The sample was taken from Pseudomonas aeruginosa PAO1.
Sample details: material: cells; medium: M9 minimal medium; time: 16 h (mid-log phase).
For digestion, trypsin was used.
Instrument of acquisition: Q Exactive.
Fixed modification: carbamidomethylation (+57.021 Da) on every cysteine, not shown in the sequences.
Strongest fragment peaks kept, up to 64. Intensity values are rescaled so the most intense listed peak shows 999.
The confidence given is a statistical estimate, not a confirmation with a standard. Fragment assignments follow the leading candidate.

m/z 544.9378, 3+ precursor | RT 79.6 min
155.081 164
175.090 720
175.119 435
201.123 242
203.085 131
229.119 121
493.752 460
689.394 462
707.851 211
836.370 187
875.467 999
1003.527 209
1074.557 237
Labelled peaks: 175.119 is y1, 689.394 is y6, 875.467 is y8, 1003.527 is y9, 1074.557 is y10, 203.085 is b2, 493.752 is y9-17^2+, 175.090 is a2, 201.123 is DI-28 internal, 229.119 is DI internal
First choice: AMQDIAQGEGDLTKR 0.90
Monoisotopic mass: 1631.7937 Da; Precursor mass error: -1.3 ppm; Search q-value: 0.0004